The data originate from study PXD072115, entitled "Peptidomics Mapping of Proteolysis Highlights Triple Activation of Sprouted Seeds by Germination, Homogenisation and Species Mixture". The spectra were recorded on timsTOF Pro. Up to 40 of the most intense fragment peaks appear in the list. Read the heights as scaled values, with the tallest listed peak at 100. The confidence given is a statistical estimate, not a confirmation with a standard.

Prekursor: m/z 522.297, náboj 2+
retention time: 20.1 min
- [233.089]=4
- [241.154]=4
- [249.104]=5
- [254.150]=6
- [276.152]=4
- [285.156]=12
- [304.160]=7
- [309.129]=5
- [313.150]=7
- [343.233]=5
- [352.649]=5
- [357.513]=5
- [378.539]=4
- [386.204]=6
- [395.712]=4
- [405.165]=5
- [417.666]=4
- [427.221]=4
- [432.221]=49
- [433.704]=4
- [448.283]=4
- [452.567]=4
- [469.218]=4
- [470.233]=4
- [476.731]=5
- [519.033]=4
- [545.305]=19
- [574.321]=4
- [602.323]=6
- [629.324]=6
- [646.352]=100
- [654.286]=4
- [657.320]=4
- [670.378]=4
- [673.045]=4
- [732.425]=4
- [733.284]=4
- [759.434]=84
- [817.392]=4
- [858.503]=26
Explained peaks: 646.35: y_6, 759.43: y_7, 432.22: y_4, 858.50: y_8, 545.31: y_5, 285.16: b_3, 304.16: y_2, 629.32: y_6-NH3
Likeliest peptide: GQVITIGAER
ID confidence: 99%
Also possible: none in contention
Modifications: none
Molecular formula: C44H78N14O15
Monoisotopic mass: 1042.5771 Da
Intensity explained: 67%
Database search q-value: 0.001
Cleavage: one end was not made by the enzyme
Residues whose order the peaks leave open: G1-Q2, G7-A8, E9-R10